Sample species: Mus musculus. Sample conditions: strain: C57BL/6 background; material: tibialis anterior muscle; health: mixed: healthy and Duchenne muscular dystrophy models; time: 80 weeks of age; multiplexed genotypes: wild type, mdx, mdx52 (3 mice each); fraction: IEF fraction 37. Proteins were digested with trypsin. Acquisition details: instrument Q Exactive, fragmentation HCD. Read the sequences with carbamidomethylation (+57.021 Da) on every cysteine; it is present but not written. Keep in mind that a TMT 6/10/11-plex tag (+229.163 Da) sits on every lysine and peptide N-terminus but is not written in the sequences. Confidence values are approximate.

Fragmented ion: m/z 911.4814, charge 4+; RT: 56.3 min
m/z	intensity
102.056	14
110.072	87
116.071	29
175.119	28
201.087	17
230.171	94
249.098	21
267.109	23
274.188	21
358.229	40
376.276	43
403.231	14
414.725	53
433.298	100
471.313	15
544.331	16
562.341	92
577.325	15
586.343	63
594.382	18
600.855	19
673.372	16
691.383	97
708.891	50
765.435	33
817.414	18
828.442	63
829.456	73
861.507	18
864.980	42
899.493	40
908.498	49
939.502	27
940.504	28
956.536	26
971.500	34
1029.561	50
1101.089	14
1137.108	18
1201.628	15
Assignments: 376.276 (y1 +K) | 433.298 (y2 +G) | 562.341 (y3 +E) | 691.383 (y4 +E) | 828.442 (y5 +H) | 414.725 (y5^2+) | 971.500 (y6 +E(+14.02)) | 358.229 (b1 +Q) | 471.313 (b2 +I) | 586.343 (b3 +D) | 600.855 (b6^2+ +QEK) | 708.891 (b8^2+ +SE) | 765.435 (b9^2+ +L) | 829.456 (b10^2+ +Q) | 864.980 (b11^2+ +A) | 908.498 (b12^2+ +S) | 1029.561 (b14^2+ +LE) | 1101.089 (b15^2+ +E(+14.02)) | 544.331 (y3-H2O) | 673.372 (y4-H2O) | 899.493 (b12-H2O^2+) | 201.087 (internal AE) | 249.098 (internal HE-H2O) | 267.109 (internal HE) | 102.056 (E immonium) | 110.072 (H immonium) | 230.171 (cleaved tag)
Peptide candidates:
  QIDQEKSELQASLEE(+14.02)AEASLE(+14.02)HEEGK | 0.65
  QIDQEKSELQASLEEAE(+14.02)ASLE(+14.02)HEEGK | 0.10
  QIDQEKSELQASLE(+14.02)EAEASLE(+14.02)HEEGK | 0.10
Same sequence; the site is what is uncertain.
Source protein: Myosin-4 (Myh4, Q5SX39); Position in protein: 1536-1561; Taxon: Mus musculus